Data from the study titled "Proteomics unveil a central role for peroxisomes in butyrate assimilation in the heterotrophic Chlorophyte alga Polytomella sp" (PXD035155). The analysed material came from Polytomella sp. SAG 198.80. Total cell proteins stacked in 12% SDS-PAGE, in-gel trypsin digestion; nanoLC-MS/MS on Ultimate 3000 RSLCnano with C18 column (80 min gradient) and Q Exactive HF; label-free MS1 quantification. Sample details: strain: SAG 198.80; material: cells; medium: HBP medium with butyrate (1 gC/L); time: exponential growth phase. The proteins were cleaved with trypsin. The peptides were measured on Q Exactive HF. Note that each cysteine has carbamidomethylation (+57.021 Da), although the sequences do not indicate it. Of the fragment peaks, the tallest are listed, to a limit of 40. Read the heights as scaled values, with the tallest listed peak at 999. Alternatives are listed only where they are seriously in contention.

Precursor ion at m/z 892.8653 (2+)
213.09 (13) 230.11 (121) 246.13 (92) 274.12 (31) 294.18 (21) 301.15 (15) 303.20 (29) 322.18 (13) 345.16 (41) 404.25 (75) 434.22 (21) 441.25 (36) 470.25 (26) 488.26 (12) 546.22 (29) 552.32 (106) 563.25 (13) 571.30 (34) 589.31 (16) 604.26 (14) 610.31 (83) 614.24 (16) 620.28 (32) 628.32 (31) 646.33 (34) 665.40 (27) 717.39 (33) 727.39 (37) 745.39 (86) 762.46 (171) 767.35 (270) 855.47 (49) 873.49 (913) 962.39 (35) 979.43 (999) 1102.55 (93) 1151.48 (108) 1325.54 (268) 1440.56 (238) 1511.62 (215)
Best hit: CLADSSGDPDFGEVCR
Match probability: 0.99
Other possibilities: none found
Formula: C71H109N21O29S2
Theoretical neutral mass: 1783.7141 Da
Precursor mass error: +1.1 ppm
Precursor neutral mass: 1783.716 Da
Assigned peaks: 213.09: internal DP, 246.13: a2, 274.12: b2, 345.16: b3, 434.22: y3, 546.22: internal PDFGE, 620.28: y5, 767.35: y6, 979.43: y8, 1151.48: y10, 1325.54: y12, 1440.56: y13, 1511.62: y14